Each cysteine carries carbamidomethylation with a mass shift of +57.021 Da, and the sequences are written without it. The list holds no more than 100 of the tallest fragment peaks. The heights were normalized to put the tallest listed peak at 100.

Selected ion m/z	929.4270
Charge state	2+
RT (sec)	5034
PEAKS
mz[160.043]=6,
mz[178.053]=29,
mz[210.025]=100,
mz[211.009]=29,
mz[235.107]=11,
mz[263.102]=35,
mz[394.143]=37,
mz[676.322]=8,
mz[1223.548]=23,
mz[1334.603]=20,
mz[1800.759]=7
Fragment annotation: 1223.55 [y13], 676.32 [y14^2], 263.10 [b2], 394.14 [b3], 1334.60 [y14-NH3], 235.11 [a2]
Proposed peptide: DFMIQGGDFEKGNGTGGK
Est. probability: 0.60
Runners-up: anything else (0.40)
Measured neutral mass: 1856.839 Da

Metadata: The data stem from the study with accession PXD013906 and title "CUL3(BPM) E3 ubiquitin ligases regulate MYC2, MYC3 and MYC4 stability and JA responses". The analysed material came from Arabidopsis thaliana. Conditions of this sample: material: seedlings; genotype: 35S:GFP-BPM6 overexpression; extract: co-immunoprecipitation. Digested with trypsin. Instrument for these spectra: Q Exactive.